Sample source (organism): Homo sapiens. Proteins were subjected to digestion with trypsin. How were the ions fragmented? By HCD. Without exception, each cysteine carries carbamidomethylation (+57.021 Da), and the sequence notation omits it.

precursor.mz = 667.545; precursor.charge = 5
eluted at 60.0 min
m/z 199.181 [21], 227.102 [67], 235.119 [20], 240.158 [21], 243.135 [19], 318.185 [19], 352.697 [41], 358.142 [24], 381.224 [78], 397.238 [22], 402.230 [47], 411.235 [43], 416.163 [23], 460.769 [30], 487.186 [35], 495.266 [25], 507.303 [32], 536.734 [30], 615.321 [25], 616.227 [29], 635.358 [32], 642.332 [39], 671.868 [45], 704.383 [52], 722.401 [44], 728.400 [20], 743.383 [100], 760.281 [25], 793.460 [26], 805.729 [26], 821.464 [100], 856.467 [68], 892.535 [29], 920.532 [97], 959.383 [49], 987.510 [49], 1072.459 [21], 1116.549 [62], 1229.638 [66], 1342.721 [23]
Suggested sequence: GPRPVQSVVPEMEESGAQLLLEMLTFNPHK
Confidence: near certain, 99%
Modified residues: none
Theoretical neutral mass: 3332.6897 Da
Cleavages seen: 15 of 29
Protein: Cyclin-dependent kinase 4 (CDK4, P11802)
Taxon: Homo sapiens
Measured neutral mass: 3332.689 Da
Residues whose order the peaks leave open: G1-V5, P10-Q18, P28-K30
Identified fragments:
m/z 199.181 [21] "?", 227.102 [67] "internal-PE", 235.119 [20] "internal-PH", 240.158 [21] "?", 243.135 [19] "internal-LE", 318.185 [19] "b6^2", 352.697 [41] "b7-18^2", 358.142 [24] "internal-PEM", 381.224 [78] "y3", 397.238 [22] "?", 402.230 [47] "b8-18^2", 411.235 [43] "b8^2", 416.163 [23] "?", 460.769 [30] "b9^2", 487.186 [35] "internal-PEME", 495.266 [25] "y4", 507.303 [32] "b5", 536.734 [30] "?", 615.321 [25] "y10^2", 616.227 [29] "internal-PEMEE", 635.358 [32] "b6", 642.332 [39] "y5", 671.868 [45] "y11^2", 704.383 [52] "b7-18", 722.401 [44] "b7", 728.400 [20] "y12^2", 743.383 [100] "y6", 760.281 [25] "?", 793.460 [26] "?", 805.729 [26] "?", 821.464 [100] "b8", 856.467 [68] "y7", 892.535 [29] "a9", 920.532 [97] "b9", 959.383 [49] "?", 987.510 [49] "y8", 1072.459 [21] "?", 1116.549 [62] "y9", 1229.638 [66] "y10", 1342.721 [23] "y11"